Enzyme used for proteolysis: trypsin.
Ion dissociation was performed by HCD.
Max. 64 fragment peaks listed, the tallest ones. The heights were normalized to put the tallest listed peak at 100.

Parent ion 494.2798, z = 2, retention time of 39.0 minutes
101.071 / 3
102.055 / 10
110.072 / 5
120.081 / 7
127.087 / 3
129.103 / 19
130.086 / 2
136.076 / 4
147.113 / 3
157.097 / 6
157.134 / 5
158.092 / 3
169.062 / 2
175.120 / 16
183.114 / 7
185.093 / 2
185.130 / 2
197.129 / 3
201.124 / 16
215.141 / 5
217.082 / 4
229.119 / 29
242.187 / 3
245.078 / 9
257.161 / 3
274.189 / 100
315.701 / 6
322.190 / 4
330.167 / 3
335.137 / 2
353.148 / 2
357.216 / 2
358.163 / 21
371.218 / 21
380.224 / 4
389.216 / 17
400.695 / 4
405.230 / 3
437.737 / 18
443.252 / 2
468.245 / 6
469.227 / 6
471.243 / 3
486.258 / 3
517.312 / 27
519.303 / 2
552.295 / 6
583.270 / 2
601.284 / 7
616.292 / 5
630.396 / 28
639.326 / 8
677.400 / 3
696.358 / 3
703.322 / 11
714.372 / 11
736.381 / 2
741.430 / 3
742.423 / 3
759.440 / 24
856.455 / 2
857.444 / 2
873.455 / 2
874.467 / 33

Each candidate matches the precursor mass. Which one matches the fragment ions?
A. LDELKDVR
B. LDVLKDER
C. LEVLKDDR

Answer: A (LDELKDVR). Matched b and y ions stand at 14 for A, 6 for B and 3 for C.

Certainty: almost certain, 99%
Fragment ions:
* 274.189 = y2+
* 874.467 = y7+
* 229.119 = b2+
* 630.396 = y5+
* 517.312 = y4+
* 759.440 = y6+
* 371.218 = y6-H2O++
* 358.163 = b3+
* 437.737 = y7++
* 389.216 = y3+
* 201.124 = a2+
* 175.120 = y1+
* 714.372 = b6+
* 102.055 = imm(E)
* 245.078 = internal-DE
* 315.701 = y5++
* 380.224 = y6++
* 217.082 = internal-DE-CO
* 741.430 = y6-H2O+
* 242.187 = internal-LK
* 696.358 = b6-H2O+
* 257.161 = y2-NH3+
* 158.092 = y1-NH3+
* 486.258 = internal-DELK
* 471.243 = b4+
* 330.167 = a3+
* 857.444 = y7-NH3+
* 357.216 = internal-LKD
* 856.455 = y7-H2O+
* 443.252 = a4+